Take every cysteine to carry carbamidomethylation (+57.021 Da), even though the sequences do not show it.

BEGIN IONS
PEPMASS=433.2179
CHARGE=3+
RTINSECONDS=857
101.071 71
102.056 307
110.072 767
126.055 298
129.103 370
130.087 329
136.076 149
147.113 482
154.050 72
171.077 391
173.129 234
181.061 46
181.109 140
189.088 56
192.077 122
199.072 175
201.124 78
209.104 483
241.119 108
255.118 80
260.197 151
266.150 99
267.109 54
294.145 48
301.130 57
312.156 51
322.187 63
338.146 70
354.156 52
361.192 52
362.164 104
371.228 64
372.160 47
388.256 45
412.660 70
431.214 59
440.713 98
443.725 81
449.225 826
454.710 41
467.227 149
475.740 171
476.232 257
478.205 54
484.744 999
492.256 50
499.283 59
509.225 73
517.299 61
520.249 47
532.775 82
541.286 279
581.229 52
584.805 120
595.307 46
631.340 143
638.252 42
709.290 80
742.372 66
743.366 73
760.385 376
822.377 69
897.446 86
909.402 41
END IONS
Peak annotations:
y1 +K: 147.113
y2 +L: 260.197
y3 +Q: 388.256
y4 +E: 517.299
y5 +N: 631.340
y6 +E: 760.385
y7 +H: 897.446
y7++: 449.225
y8++ +A: 484.744
y9++ +L: 541.286
y9+++: 361.192
y10++ +S: 584.805
y1-H2O: 129.103
y1-NH3: 130.087
y3-NH3: 371.228
y4-H2O: 499.283
y6-H2O: 742.372
y7-NH3++: 440.713
y8-H2O++: 475.740
y8-NH3++: 476.232
y9-NH3++: 532.775
b2-H2O: 199.072
b3-H2O: 312.156
b5-H2O: 520.249
a1: 102.056
a2: 189.088
int. SL-CO: 173.129
int. AH-CO: 181.109
int. SL: 201.124
int. AH: 209.104
int. HE: 267.109
int. LAH: 322.187
int. AHE: 338.146
Q immonium: 101.071
H immonium: 110.072
Top hit: ESLAHENEQLK (high)
Modifications: none
Chemical formula: C54H88N16O21
Monoisotopic mass: 1296.6310 Da
Share of listed intensity explained: 74%
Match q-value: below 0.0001
Protein: Cell division protein ZapB (zapB, Q7MYB8)
Location: 49-59
Neutral mass: 1296.632 Da

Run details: Species of origin: Photorhabdus laumondii. Cleaved with trypsin. Instrument of acquisition: Q Exactive.